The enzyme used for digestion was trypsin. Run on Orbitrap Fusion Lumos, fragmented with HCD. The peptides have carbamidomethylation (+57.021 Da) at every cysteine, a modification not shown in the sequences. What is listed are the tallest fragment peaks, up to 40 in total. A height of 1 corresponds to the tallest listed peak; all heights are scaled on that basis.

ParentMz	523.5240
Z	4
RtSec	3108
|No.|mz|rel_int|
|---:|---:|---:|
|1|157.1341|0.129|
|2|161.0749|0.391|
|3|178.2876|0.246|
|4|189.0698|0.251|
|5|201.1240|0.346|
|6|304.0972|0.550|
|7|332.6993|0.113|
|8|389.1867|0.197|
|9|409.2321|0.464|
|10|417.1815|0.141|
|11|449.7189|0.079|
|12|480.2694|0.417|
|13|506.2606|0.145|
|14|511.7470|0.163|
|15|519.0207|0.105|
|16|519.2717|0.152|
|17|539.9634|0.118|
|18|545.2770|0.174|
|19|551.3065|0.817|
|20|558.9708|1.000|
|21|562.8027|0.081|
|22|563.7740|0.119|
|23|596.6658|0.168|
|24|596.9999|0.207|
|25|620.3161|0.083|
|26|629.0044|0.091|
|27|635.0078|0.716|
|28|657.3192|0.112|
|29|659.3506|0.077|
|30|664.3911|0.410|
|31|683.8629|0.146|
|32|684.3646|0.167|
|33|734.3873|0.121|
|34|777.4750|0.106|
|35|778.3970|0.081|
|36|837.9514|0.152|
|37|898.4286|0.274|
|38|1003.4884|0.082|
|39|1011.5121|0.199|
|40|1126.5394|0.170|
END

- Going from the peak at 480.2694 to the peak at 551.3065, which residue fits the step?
  The observed gap, 71.0371, agrees with the residue mass of alanine (A), 71.0371.

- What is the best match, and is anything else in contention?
  1. GMDIGTAKPNAEELLAAPHR (99%)

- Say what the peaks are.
  558.9708  y16^3
551.3065  y5
635.0078  y18^3
304.0972  b3
409.2321  y3
480.2694  y4
664.3911  y6
161.0749  a2
189.0698  b2
596.9999  y17^3+i
389.1867  a4
596.6658  y17^3
837.9514  y16^2
519.2717  precursor-NH3^4
417.1815  b4
539.9634  y15^3
332.6993  y6^2
777.4750  y7
519.0207  precursor-H2O^4
659.3506  y12^2